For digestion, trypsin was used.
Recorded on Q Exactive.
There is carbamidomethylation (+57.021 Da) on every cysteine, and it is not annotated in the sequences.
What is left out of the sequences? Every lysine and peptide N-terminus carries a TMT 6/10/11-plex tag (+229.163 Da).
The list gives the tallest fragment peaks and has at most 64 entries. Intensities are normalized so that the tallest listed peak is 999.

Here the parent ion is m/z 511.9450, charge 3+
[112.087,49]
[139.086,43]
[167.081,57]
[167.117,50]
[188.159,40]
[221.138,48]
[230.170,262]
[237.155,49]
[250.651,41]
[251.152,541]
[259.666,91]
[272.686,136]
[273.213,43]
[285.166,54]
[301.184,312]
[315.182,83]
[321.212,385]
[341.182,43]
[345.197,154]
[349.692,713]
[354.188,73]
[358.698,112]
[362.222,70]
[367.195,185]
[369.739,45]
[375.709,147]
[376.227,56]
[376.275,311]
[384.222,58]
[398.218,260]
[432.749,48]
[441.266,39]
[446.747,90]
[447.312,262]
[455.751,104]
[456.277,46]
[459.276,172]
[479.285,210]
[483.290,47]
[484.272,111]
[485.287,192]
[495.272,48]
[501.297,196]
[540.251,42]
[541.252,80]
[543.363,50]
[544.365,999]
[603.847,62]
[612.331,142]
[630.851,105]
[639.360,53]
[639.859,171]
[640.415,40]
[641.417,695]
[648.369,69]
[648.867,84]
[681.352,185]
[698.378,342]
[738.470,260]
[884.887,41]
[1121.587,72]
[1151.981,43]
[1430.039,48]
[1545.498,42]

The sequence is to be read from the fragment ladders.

With m/z 511.9450 and charge 3+, the precursor has a neutral mass of 1532.813 Da.

y series, read from the C-terminus, starting from water plus a proton (19.018):
y1 376.275: +357.257 = K(+229.16)
y2 447.312: +71.037 = A
y3 544.365: +97.053 = P
y4 641.417: +97.052 = P
y5 738.470: +97.053 = P
The whole peptide (MH+) lies 795.35 above the last y ion, matching an unresolved gap

Beginning at a proton (1.007), read the b ions from the N-terminus:
b1 345.197: +344.190 = D with the terminal +229.16
b2 501.297: +156.100 = R

Between the cleavages of b 501.297 and y 738.470, by the precursor mass: 295.06 = an unresolved gap

So far the sequence reads DR<gap 295.06>PPPAK, with masses in place of the unread parts.

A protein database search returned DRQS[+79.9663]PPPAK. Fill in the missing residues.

295.06 = QS[+79.9663] (calculated 295.057)
The peptide's calculated mass is 1532.812 Da.

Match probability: 99%
Fragment annotation: 112.087 is R-NH3 immonium, 230.170 is tag ion, 251.152 is b2(2+), 272.686 is y3(2+), 285.166 is int(RQ), 315.182 is b3(2+), 321.212 is y4(2+), 345.197 is b1, 349.692 is b4-H3PO4(2+), 369.739 is y5(2+), 376.275 is y1, 398.218 is b5-H3PO4(2+), 446.747 is b6-H3PO4(2+), 447.312 is y2, 479.285 is prec-H3PO4(3+), 483.290 is b2-H2O, 484.272 is b2-NH3, 495.272 is b7-H3PO4(2+), 501.297 is b2, 544.365 is y3, 612.331 is b3-NH3, 641.417 is y4, 698.378 is b4-H3PO4, 738.470 is y5